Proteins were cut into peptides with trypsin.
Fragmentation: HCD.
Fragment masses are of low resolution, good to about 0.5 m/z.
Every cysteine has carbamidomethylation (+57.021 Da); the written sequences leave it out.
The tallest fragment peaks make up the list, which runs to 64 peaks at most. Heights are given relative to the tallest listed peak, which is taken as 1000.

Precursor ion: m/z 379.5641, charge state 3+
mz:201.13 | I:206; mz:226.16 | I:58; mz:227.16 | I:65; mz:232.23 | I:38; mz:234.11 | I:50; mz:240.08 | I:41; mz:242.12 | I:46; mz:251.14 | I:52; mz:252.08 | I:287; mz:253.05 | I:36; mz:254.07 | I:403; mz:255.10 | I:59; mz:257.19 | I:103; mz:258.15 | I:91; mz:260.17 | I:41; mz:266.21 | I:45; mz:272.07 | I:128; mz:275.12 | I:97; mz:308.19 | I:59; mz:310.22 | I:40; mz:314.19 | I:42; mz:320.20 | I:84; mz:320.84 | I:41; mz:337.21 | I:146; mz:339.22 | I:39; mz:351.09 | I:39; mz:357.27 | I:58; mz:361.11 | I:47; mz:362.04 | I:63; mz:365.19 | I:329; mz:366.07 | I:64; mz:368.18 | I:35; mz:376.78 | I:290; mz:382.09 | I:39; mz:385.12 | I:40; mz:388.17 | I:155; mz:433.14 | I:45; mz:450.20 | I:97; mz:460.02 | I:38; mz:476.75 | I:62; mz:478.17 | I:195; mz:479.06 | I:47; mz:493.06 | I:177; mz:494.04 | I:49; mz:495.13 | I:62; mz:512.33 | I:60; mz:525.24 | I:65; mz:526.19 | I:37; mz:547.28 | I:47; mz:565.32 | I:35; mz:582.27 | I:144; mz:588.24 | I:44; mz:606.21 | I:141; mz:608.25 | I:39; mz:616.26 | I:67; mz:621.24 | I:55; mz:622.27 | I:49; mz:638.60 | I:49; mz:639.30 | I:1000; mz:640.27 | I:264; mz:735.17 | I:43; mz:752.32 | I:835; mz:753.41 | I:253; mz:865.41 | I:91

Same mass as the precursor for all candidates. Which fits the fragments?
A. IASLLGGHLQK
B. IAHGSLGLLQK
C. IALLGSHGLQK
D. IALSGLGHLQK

A; IASLLGGHLQK.

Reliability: almost certain
Peaks accounted for: 639.30 = y(6), 752.32 = y(7), 254.07 = b(3)-H2O, 376.78 = y(7)^2, 640.27 = y(6) isotope, 753.41 = y(7) isotope, 388.17 = y(3), 582.27 = y(5), 272.07 = b(3), 275.12 = y(2), 865.41 = y(8), 320.20 = y(6)^2, 525.24 = y(4), 476.75 = y(9)^2, 512.33 = y(10)^2, 385.12 = b(4)